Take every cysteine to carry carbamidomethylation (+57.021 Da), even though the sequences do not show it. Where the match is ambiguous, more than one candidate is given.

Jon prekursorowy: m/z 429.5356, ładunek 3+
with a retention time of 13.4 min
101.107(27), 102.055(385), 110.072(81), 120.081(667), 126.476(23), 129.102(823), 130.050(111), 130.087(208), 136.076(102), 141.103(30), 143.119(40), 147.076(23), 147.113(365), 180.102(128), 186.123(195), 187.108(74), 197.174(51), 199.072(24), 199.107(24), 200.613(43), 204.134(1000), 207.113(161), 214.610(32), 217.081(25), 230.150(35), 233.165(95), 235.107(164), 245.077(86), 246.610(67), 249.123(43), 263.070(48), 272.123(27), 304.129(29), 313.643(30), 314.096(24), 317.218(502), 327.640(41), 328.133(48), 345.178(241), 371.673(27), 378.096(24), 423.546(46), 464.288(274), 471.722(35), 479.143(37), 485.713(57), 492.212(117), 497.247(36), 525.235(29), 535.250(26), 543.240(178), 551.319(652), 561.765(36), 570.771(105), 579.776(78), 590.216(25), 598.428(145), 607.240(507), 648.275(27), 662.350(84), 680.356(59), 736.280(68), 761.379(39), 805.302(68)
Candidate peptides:
  KTDM[+15.9949]DESFIGK, 0.99
Mods: oxidation on M4; Monoisotopic mass: 1285.5860 Da; Precursor error: -0.8 ppm; Share of listed intensity explained: 81%; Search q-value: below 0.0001; Neutral mass: 1285.585 Da; Residues whose order the peaks leave open: K1-T2
Identified fragments: 101.107 is a1, 102.055 is Imm-E, 120.081 is Imm-F, 129.102 is y1-H2O, 130.087 is y1-NH3, 147.113 is y1, 186.123 is y2-H2O, 187.108 is y2-NH3, 199.072 is internal TD-H2O, 204.134 is y2, 207.113 is internal SF-CO, 217.081 is internal TD, 230.150 is b2, 235.107 is internal SF, 245.077 is internal DE, 246.610 is b4²⁺, 263.070 is internal DM[+15.9949], 317.218 is y3, 345.178 is b3, 378.096 is internal DM[+15.9949]D, 464.288 is y4, 479.143 is internal TDM[+15.9949]D, 492.212 is b4, 543.240 is b5-CH4SO, 551.319 is y5, 590.216 is b5-NH3, 607.240 is b5, 662.350 is y6-H2O, 680.356 is y6, 736.280 is b6, 805.302 is b7-H2O

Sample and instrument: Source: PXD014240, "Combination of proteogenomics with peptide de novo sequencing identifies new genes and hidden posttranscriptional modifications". The sample was sourced from Sordaria macrospora. The sample: strain: R19027 (wild type); genotype: wild type; genome: PRJNA391581; material: mycelium; time: 7 days; medium: BMM liquid medium; method: trypsin digestion, pH 8. Proteins were cut into peptides with trypsin.